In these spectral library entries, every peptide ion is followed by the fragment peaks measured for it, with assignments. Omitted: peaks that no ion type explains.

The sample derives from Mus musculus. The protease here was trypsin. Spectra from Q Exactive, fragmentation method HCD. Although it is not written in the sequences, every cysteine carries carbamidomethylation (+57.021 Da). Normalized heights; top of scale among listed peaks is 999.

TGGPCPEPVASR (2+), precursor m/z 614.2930
102.055: 211 <imm. E>
133.043: 126 <imm. C(cam)>
141.066: 29 <b2-H2O>
159.077: 94 <b2>
175.119: 90 <y1>
212.103: 37 <int GGP>
216.099: 46 <b3>
262.151: 27 <y2>
295.140: 28 <b4-H2O>
313.150: 28 <b4>
315.112: 152 <int GPC>
333.188: 53 <y3>
455.170: 31 <b5-H2O>
458.221: 66 <y8 2+>
473.181: 34 <b5>
506.746: 217 <y9 2+>
529.310: 281 <y5>
535.257: 53 <y10 2+>
605.287: 38 <precursor-H2O 2+>
658.347: 35 <y6>
755.405: 999 <y7>
915.436: 107 <y8>
Certainty: 99%